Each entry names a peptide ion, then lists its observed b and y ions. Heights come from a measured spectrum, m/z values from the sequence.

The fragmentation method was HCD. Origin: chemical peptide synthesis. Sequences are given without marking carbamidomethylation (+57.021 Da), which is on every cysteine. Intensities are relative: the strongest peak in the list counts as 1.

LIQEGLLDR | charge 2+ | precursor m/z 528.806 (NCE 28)
m/z: 175.119; Int: 0.10 [y1+]
m/z: 227.175; Int: 0.42 [b2+]
m/z: 287.171; Int: 0.02 [y5++]
m/z: 290.146; Int: 0.14 [y2+]
m/z: 355.234; Int: 0.18 [b3+]
m/z: 403.230; Int: 0.31 [y3+]
m/z: 415.722; Int: 0.39 [y7++]
m/z: 472.264; Int: 0.12 [y8++]
m/z: 484.277; Int: 0.05 [b4+]
m/z: 516.314; Int: 0.06 [y4+]
m/z: 541.298; Int: 0.02 [b5+]
m/z: 573.336; Int: 0.45 [y5+]
m/z: 654.382; Int: 0.01 [b6+]
m/z: 702.378; Int: 0.47 [y6+]
m/z: 830.437; Int: 1.00 [y7+]
m/z: 943.521; Int: 0.06 [y8+]

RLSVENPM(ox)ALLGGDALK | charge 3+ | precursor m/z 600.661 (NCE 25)
m/z: 147.113; Int: 0.03 [y1+]
m/z: 260.197; Int: 0.01 [y2+]
m/z: 331.234; Int: 0.04 [y3+]
m/z: 350.193; Int: 0.05 [b6++]
m/z: 393.740; Int: 0.03 [y8++]
m/z: 398.719; Int: 0.22 [b7++]
m/z: 456.293; Int: 0.04 [b4+]
m/z: 472.237; Int: 0.43 [b8++]
m/z: 503.282; Int: 0.07 [y5+]
m/z: 507.755; Int: 0.46 [b9++]
m/z: 551.302; Int: 1.00 [y11++]
m/z: 560.304; Int: 0.59 [y6+]
m/z: 564.298; Int: 0.14 [b10++]
m/z: 585.336; Int: 0.10 [b5+]
m/z: 608.324; Int: 0.02 [y12++]
m/z: 620.840; Int: 0.04 [b11++]
m/z: 649.350; Int: 0.02 [b12++]
m/z: 673.388; Int: 0.50 [y7+]
m/z: 699.378; Int: 0.89 [b6+]
m/z: 786.472; Int: 0.23 [y8+]
m/z: 857.509; Int: 0.30 [y9+]
m/z: 943.467; Int: 0.06 [b8+]
m/z: 1004.544; Int: 0.04 [y10+]
m/z: 1014.504; Int: 0.19 [b9+]
m/z: 1101.597; Int: 0.02 [y11+]
m/z: 1127.588; Int: 0.07 [b10+]

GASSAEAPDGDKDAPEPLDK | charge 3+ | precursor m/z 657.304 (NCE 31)
m/z: 129.066; Int: 0.22 [b2+]
m/z: 147.113; Int: 0.08 [y1+]
m/z: 216.098; Int: 0.11 [b3+]
m/z: 262.140; Int: 0.17 [y2+]
m/z: 303.130; Int: 0.02 [b4+]
m/z: 349.690; Int: 0.04 [y6++]
m/z: 374.167; Int: 0.03 [b5+]
m/z: 375.224; Int: 0.02 [y3+]
m/z: 472.277; Int: 0.44 [y4+]
m/z: 503.210; Int: 0.01 [b6+]
m/z: 506.769; Int: 0.03 [y9++]
m/z: 592.793; Int: 0.15 [y11++]
m/z: 601.319; Int: 0.02 [y5+]
m/z: 650.307; Int: 0.06 [y12++]
m/z: 698.372; Int: 0.19 [y6+]
m/z: 698.833; Int: 1.00 [y13++]
m/z: 734.352; Int: 0.59 [y14++]
m/z: 769.409; Int: 0.15 [y7+]
m/z: 798.873; Int: 0.39 [y15++]
m/z: 834.392; Int: 0.41 [y16++]
m/z: 877.908; Int: 0.25 [y17++]
m/z: 884.436; Int: 0.09 [y8+]
m/z: 921.424; Int: 0.16 [y18++]
m/z: 1012.531; Int: 0.05 [y9+]
m/z: 1127.558; Int: 0.01 [y10+]
m/z: 1184.579; Int: 0.05 [y11+]
m/z: 1299.606; Int: 0.03 [y12+]
m/z: 1396.659; Int: 0.12 [y13+]
m/z: 1467.696; Int: 0.01 [y14+]

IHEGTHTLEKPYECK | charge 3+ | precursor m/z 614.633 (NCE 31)
m/z: 147.113; Int: 0.28 [y1+]
m/z: 251.150; Int: 1.00 [b2+]
m/z: 307.143; Int: 0.56 [y2+]
m/z: 338.164; Int: 0.11 [b6++]
m/z: 348.655; Int: 0.07 [y5++]
m/z: 380.193; Int: 0.25 [b3+]
m/z: 388.688; Int: 0.16 [b7++]
m/z: 412.702; Int: 0.03 [y6++]
m/z: 436.186; Int: 0.10 [y3+]
m/z: 445.230; Int: 0.03 [b8++]
m/z: 509.751; Int: 0.08 [b9++]
m/z: 533.766; Int: 0.05 [y8++]
m/z: 538.262; Int: 0.05 [b5+]
m/z: 573.799; Int: 0.10 [b10++]
m/z: 584.289; Int: 0.13 [y9++]
m/z: 599.249; Int: 0.05 [y4+]
m/z: 652.819; Int: 0.10 [y10++]
m/z: 675.321; Int: 0.07 [b6+]
m/z: 696.302; Int: 0.77 [y5+]
m/z: 703.343; Int: 0.05 [y11++]
m/z: 703.857; Int: 0.03 [b12++]
m/z: 731.853; Int: 0.33 [y12++]
m/z: 768.378; Int: 0.11 [b13++]
m/z: 776.369; Int: 0.07 [b7+]
m/z: 796.375; Int: 0.80 [y13++]
m/z: 824.397; Int: 0.18 [y6+]
m/z: 864.904; Int: 0.15 [y14++]
m/z: 889.453; Int: 0.03 [b8+]
m/z: 953.440; Int: 0.23 [y7+]
m/z: 1018.495; Int: 0.10 [b9+]
m/z: 1066.524; Int: 0.11 [y8+]
m/z: 1167.571; Int: 0.10 [y9+]
m/z: 1405.678; Int: 0.03 [y11+]

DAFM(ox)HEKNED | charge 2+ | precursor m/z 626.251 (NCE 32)
m/z: 134.045; Int: 0.24 [y1+]
m/z: 187.071; Int: 0.75 [b2+]
m/z: 263.087; Int: 0.21 [y2+]
m/z: 334.140; Int: 0.88 [b3+]
m/z: 377.130; Int: 0.27 [y3+]
m/z: 386.167; Int: 0.22 [y6++]
m/z: 438.189; Int: 0.12 [b7++]
m/z: 459.685; Int: 0.27 [y7++]
m/z: 481.175; Int: 0.25 [b4+]
m/z: 495.211; Int: 0.55 [b8++]
m/z: 505.225; Int: 0.60 [y4+]
m/z: 533.219; Int: 0.67 [y8++]
m/z: 559.732; Int: 1.00 [b9++]
m/z: 568.737; Int: 0.54 [y9++]
m/z: 618.234; Int: 0.71 [b5+]
m/z: 634.268; Int: 0.41 [y5+]
m/z: 747.277; Int: 0.38 [b6+]
m/z: 771.327; Int: 0.85 [y6+]
m/z: 875.372; Int: 0.27 [b7+]
m/z: 918.362; Int: 0.26 [y7+]
m/z: 989.415; Int: 0.08 [b8+]
m/z: 1065.431; Int: 0.11 [y8+]

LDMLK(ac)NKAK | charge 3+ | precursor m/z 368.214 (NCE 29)
m/z: 147.113; Int: 0.24 [y1+]
m/z: 218.150; Int: 0.18 [y2+]
m/z: 229.118; Int: 0.17 [b2+]
m/z: 315.700; Int: 0.12 [y5++]
m/z: 346.245; Int: 0.14 [y3+]
m/z: 360.159; Int: 0.08 [b3+]
m/z: 372.242; Int: 0.48 [y6++]
m/z: 437.763; Int: 0.34 [y7++]
m/z: 460.288; Int: 0.38 [y4+]
m/z: 495.276; Int: 0.40 [y8++]
m/z: 630.393; Int: 1.00 [y5+]
m/z: 743.477; Int: 0.84 [y6+]

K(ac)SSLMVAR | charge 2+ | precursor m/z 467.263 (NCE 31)
m/z: 175.119; Int: 0.12 [y1+]
m/z: 246.156; Int: 0.09 [y2+]
m/z: 258.145; Int: 0.22 [b2+]
m/z: 345.177; Int: 0.13 [b3+]
m/z: 345.224; Int: 0.13 [y3+]
m/z: 458.261; Int: 0.04 [b4+]
m/z: 476.265; Int: 0.27 [y4+]
m/z: 589.349; Int: 0.20 [y5+]
m/z: 676.381; Int: 1.00 [y6+]
m/z: 763.413; Int: 0.98 [y7+]

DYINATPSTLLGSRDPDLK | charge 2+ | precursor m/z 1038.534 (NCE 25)
m/z: 147.113; Int: 0.07 [y1+]
m/z: 260.197; Int: 0.73 [y2+]
m/z: 279.098; Int: 0.15 [b2+]
m/z: 392.182; Int: 0.09 [b3+]
m/z: 472.277; Int: 1.00 [y4+]
m/z: 506.225; Int: 0.07 [b4+]
m/z: 577.262; Int: 0.17 [b5+]
m/z: 678.309; Int: 0.30 [b6+]
m/z: 699.883; Int: 0.21 [y13++]
m/z: 743.405; Int: 0.03 [y6+]
m/z: 750.407; Int: 0.15 [y14++]
m/z: 785.925; Int: 0.17 [y15++]
m/z: 830.437; Int: 0.02 [y7+]
m/z: 842.947; Int: 0.27 [y16++]
m/z: 887.458; Int: 0.15 [y8+]
m/z: 899.489; Int: 0.19 [y17++]
m/z: 908.939; Int: 0.04 [b17++]
m/z: 965.481; Int: 0.05 [b18++]
m/z: 981.021; Int: 0.41 [y18++]
m/z: 1000.542; Int: 0.10 [y9+]
m/z: 1076.526; Int: 0.04 [b10+]
m/z: 1113.626; Int: 0.03 [y10+]
m/z: 1189.610; Int: 0.05 [b11+]
m/z: 1214.674; Int: 0.03 [y11+]
m/z: 1301.706; Int: 0.02 [y12+]
m/z: 1398.759; Int: 0.42 [y13+]
m/z: 1499.806; Int: 0.05 [y14+]
m/z: 1604.792; Int: 0.06 [b15+]